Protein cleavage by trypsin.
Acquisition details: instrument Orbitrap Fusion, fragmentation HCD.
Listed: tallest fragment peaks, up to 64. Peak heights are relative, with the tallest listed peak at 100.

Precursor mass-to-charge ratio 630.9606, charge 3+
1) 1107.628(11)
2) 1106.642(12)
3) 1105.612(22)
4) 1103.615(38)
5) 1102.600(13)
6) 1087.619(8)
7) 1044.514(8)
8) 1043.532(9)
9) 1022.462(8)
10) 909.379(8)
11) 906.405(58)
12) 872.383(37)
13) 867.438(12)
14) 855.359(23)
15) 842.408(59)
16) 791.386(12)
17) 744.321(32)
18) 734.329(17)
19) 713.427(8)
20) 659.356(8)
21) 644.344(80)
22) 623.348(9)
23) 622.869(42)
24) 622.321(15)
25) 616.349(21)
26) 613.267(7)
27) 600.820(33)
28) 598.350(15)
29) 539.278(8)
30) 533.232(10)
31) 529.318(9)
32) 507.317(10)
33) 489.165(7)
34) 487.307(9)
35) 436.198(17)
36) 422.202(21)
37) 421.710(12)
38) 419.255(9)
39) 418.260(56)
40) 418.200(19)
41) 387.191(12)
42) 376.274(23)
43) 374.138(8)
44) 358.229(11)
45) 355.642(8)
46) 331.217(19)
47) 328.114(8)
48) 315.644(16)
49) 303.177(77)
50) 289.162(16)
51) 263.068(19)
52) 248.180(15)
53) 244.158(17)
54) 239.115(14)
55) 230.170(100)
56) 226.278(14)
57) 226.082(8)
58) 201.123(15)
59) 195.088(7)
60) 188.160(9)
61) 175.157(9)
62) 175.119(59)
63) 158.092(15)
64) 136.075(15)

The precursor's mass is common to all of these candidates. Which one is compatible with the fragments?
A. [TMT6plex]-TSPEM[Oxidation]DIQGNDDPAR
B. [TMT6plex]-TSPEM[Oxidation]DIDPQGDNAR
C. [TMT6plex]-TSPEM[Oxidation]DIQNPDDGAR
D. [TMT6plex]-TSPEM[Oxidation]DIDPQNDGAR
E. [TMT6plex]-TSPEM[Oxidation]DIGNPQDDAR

Chosen: C ([TMT6plex]-TSPEM[Oxidation]DIQNPDDGAR). Compare the matched b and y ions: 7 for A, 6 for B, 11 for C, 8 for D and 6 for E.

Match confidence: confident, 99%
Peaks accounted for:
ion	m/z
y_1	175.119
y_3	303.177
y_4	418.200
y_5	533.232
y_6^2+	315.644
y_7	744.321
y_8	872.383
b_1	331.217
b_4	644.344
b_5	791.386
b_6	906.405
y_1-NH3	158.092
y_8-NH3	855.359
b_6-CH4SO	842.408
a_3	487.307
a_4	616.349
int. PDD	328.114
int. PEM[Oxidation]	374.138
int. PEM[Oxidation]D	489.165
cleaved tag	230.170